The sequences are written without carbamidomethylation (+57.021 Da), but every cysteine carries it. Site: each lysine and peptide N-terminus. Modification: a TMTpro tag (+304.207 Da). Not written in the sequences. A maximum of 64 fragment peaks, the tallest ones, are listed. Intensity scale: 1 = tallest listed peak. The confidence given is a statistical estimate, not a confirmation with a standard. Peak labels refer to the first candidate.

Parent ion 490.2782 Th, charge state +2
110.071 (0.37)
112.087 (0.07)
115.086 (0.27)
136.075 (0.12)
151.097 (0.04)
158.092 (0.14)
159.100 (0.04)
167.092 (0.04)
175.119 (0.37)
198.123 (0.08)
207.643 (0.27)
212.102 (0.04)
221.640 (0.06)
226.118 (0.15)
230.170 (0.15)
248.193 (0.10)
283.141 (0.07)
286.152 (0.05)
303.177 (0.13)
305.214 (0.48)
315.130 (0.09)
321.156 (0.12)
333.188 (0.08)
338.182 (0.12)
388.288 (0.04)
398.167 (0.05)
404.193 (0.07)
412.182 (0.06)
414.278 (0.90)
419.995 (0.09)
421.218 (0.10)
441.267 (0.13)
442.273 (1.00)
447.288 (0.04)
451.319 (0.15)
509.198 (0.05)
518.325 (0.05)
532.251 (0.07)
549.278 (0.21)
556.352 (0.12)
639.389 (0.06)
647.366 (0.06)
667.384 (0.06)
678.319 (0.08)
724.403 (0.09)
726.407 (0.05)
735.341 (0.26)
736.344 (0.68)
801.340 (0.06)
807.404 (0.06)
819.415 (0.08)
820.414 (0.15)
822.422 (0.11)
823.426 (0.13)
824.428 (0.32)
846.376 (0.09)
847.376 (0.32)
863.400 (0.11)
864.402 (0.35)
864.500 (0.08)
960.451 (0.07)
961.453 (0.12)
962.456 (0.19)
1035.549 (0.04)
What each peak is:
y1 175.119
y3 333.188
b2 447.288
b3 518.325
b4 647.366
y1-NH3 158.092
imm R-NH3 112.087
cleaved tag 305.214
Candidates:
* AAAEASR, leaning, 75%
Observed mass: 978.542 Da

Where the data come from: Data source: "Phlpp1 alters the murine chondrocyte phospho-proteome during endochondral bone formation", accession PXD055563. Biological source: Mus musculus. Digestion protease: trypsin. Data were collected on Orbitrap Fusion Lumos.